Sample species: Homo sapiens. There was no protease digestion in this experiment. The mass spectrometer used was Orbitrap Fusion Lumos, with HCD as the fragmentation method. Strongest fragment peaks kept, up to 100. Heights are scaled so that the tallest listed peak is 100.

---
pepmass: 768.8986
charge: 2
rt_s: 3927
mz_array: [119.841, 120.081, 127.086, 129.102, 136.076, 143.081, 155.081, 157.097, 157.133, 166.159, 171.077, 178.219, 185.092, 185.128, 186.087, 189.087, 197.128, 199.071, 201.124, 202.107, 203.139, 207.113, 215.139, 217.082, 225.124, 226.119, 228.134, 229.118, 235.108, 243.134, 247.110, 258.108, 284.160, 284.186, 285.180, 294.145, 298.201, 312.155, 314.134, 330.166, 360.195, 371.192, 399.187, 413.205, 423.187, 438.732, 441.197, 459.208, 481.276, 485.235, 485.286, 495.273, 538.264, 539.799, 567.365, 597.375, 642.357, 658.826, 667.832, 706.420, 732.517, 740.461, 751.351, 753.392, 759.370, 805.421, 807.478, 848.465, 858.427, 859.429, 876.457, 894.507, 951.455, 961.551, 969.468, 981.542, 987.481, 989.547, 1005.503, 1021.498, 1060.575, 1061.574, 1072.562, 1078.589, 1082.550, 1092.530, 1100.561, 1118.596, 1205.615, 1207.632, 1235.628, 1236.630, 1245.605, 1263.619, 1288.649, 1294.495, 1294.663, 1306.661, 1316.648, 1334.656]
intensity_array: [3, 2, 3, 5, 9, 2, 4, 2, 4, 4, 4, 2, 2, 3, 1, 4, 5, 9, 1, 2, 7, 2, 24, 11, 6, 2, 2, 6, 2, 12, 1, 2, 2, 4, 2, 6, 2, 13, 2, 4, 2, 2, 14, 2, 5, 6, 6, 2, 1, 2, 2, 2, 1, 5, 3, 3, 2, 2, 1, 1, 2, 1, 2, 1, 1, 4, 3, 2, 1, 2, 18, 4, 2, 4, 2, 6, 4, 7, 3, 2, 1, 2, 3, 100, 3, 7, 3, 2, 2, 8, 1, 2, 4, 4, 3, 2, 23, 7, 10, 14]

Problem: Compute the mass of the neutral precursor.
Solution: The m/z less the proton mass (1.00728), all multiplied by 2, is 1535.783 Da.

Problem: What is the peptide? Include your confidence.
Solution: ELSEPSSTRIYAIA [very strong]

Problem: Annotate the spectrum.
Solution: 1078.589 -> y10 | 215.139 -> a2 | 1294.663 -> y12 | 1334.656 -> b12 | 312.155 -> b3-18 | 243.134 -> b2 | 217.082 -> SE internal | 1316.648 -> b12-18 | 199.071 -> SE-18 internal | 136.076 -> immonium Y | 1207.632 -> y11 | 203.139 -> y2 | 1306.661 -> a12 | 981.542 -> y9 | 225.124 -> b2-18 | 441.197 -> b4-18 | 539.799 -> y10^2 | 171.077 -> ST-18 internal | 1245.605 -> b11-18 | 987.481 -> b9 | 1263.619 -> b11 | 330.166 -> b3 | 894.507 -> y8 | 189.087 -> ST internal | 185.128 -> y2-18 | 1082.550 -> b10-18 | 807.478 -> y7 | 1100.561 -> b10 | 1072.562 -> a10 | 642.357 -> PSSTRI internal | 969.468 -> b9-18 | 658.826 -> b12-18^2 | 235.108 -> YA internal | 1236.630 -> a11 iso1 | 157.097 -> PS-28 internal | 485.235 -> b9-18^2 | 207.113 -> YA-28 internal | 459.208 -> b4 | 314.134 -> SEP internal | 185.092 -> PS internal | 706.420 -> y6 | 201.124 -> LS internal | 1235.628 -> a11 | 1060.575 -> y10-18 | 667.832 -> b12^2

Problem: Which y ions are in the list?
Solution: y2, y6, y7, y8, y9, y10, y11 and y12.

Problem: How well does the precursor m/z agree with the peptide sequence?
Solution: Calculation gives m/z 768.8988, hence an error of -0.3 ppm.